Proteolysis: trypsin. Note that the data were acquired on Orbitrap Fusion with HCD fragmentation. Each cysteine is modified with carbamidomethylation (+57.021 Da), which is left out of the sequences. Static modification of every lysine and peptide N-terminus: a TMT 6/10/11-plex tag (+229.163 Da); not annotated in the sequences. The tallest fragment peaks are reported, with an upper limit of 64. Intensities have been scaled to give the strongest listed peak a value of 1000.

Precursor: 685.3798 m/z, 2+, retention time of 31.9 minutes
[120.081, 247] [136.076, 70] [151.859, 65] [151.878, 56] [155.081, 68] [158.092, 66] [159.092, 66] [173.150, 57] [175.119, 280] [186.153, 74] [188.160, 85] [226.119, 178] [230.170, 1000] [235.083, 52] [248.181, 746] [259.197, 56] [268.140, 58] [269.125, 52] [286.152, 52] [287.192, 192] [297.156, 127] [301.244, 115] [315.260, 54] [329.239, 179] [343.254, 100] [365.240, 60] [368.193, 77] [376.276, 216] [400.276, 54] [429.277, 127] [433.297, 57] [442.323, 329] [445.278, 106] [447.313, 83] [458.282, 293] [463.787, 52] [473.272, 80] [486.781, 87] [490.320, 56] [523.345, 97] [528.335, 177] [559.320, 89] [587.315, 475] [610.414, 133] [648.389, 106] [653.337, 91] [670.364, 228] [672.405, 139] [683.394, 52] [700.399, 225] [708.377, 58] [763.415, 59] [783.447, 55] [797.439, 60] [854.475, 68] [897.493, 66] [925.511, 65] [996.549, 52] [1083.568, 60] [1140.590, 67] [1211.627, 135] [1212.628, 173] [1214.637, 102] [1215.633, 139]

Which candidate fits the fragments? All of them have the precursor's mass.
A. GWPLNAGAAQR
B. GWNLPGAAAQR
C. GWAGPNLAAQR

Selected: B, GWNLPGAAAQR.

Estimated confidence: 99%
Fragment assignments: y1-NH3+ = 158.092, W immonium = 159.092, y1+ = 175.119, internal PGA = 226.119, cleaved tag = 230.170, a1+ = 259.197, y2-NH3+ = 286.152, b1+ = 287.192, internal PGAA = 297.156, internal PGAAA = 368.193, a2+ = 445.278, b2+ = 473.272, a3+ = 559.320, b3+ = 587.315, y7-NH3+ = 653.337, y7+ = 670.364, a4+ = 672.405, b4+ = 700.399, y8+ = 783.447, b6+ = 854.475, y9+ = 897.493, b7+ = 925.511, b8+ = 996.549, y10+ = 1083.568